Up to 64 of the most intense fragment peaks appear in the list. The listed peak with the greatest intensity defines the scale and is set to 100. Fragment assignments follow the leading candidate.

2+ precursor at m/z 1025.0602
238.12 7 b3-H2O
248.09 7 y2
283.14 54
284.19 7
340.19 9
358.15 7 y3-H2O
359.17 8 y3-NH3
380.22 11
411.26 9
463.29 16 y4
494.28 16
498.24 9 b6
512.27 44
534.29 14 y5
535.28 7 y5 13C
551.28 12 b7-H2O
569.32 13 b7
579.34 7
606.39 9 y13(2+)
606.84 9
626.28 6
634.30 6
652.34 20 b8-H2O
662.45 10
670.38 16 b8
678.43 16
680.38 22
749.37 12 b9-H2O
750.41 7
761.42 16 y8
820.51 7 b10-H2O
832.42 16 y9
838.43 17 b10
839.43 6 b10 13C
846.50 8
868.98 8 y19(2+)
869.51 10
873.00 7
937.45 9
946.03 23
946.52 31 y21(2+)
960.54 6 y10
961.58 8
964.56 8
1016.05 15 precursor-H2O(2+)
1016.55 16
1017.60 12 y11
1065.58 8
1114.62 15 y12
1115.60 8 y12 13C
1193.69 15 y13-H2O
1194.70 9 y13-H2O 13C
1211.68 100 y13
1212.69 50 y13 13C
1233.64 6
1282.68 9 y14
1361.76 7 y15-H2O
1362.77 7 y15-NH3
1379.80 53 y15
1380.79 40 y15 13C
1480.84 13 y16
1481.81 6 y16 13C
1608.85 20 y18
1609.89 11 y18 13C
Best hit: GTPGKGATPAPPGKAGAVASQTK
Match confidence: confident
Molecular formula: C88H149N27O29
Calculated mass: 2048.1015 Da
Intensity explained: 66%
Bond coverage: 16 of 22
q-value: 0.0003
Protein: Treacle protein (TCOF1, Q13428)
Residues: 309-331
Residues the ladder does not order: G1-T2, P3-G4, G16-V18, S20-Q21, T22-K23

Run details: Organism: Homo sapiens. Conditions of this sample: strain: HEK293A; material: cells; genotype: co-transfected NTD-RRP1B and CTD-PP1g split TurboID; treatment: biotin labeling; time: 4 h biotin labeling; extract: streptavidin affinity purification, on-bead digestion. The protease here was trypsin. MS2 spectra: HCD, acquired on LTQ Orbitrap. Fragment m/z values are accurate only to about 0.5.